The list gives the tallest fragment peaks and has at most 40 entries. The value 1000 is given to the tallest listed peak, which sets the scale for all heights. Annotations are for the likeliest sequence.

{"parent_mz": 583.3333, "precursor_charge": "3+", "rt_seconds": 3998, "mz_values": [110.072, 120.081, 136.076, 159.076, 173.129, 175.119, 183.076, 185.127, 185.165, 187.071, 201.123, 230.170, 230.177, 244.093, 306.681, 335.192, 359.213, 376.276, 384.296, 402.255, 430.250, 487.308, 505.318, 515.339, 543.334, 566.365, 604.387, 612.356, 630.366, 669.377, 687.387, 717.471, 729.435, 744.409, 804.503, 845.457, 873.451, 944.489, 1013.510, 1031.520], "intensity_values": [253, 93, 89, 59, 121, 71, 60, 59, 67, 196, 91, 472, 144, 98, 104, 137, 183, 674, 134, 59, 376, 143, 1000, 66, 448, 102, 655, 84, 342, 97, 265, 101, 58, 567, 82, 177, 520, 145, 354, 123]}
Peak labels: AS internal at 159.08, LS-CO internal at 173.13, AL internal at 185.13, GE internal at 187.07, LS internal at 201.12, intact tag at 230.17, GGE internal at 244.09, b1 at 359.21, y1 at 376.28, a2 at 402.26, b2 at 430.25, y2-H2O at 487.31, y2 at 505.32, a3 at 515.34, b3 at 543.33, y3 at 604.39, b4-H2O at 612.36, b4 at 630.37, b5-H2O at 669.38, b5 at 687.39, y4 at 717.47, b6 at 744.41, y5 at 804.50, a7 at 845.46, b7 at 873.45, b8 at 944.49, b9-H2O at 1013.51, b9 at 1031.52
Best hit: (tmt)-EALSGGEASLVEK(tmt) (prob. 99%)
Modifications: a TMT 6/10/11-plex tag on the N-terminus and a TMT 6/10/11-plex tag on K13; Molecular formula: C70[13C]8H132N16[15N]2O26; Theoretical neutral mass: 1746.9769 Da; Precursor error: +0.7 ppm; Share of listed intensity explained: 85%; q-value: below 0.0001; Protein match: MAP7 domain-containing protein 2 (MAP7D2, Q96T17); Residues: 243-255; Species: Homo sapiens; Order taken from the database: none

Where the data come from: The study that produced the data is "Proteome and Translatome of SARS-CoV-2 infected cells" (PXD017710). Sample species: Homo sapiens. Enzymatic digestion was performed using trypsin. Note that the data were acquired on Q Exactive HF with HCD fragmentation.